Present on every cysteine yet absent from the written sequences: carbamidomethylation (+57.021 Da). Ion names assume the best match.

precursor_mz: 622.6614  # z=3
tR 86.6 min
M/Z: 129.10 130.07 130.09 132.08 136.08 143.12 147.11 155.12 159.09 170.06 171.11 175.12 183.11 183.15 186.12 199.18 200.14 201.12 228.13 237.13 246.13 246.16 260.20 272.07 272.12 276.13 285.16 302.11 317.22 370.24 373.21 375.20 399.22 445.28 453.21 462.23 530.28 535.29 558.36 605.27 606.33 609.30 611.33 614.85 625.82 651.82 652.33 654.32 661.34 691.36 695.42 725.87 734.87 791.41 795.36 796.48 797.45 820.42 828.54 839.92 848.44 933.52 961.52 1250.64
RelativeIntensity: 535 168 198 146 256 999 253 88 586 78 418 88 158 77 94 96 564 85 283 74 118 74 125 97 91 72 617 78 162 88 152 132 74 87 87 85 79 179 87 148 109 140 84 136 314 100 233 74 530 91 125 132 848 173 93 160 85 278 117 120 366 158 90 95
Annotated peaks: [(147.11, "y1+"), (260.20, "y2+"), (317.22, "y3+"), (445.28, "y4+"), (558.36, "y5+"), (695.42, "y6+"), (933.52, "y8+"), (1250.64, "y11+"), (625.82, "y11++"), (661.34, "y12++"), (734.87, "y13++"), (791.41, "y14++"), (848.44, "y15++"), (171.11, "b2+"), (285.16, "b3+"), (129.10, "y1-H2O+"), (130.09, "y1-NH3+"), (652.33, "y12-H2O++"), (725.87, "y13-H2O++"), (839.92, "y15-NH3++"), (143.12, "a2+"), (200.14, "internal-IN-CO"), (228.13, "internal-IN"), (276.13, "internal-FAG"), (375.20, "internal-NIF")]
Assignment: GINIFAGMEHTHLQGIK
Confidence: secure, 99%
Monoisotopic mass: 1864.9618 Da
Mass error: +0.3 ppm
Intensity explained: 61%
Cleavages seen: 12 of 16
Taxon: Nematostella vectensis
Neutral mass: 1864.962 Da
Residues whose order the peaks leave open: G1-I2, G7-E9, H10-T11

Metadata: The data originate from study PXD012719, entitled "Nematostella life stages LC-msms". Organism: Nematostella vectensis. Digest: trypsin. Acquisition details: instrument Q Exactive, fragmentation HCD.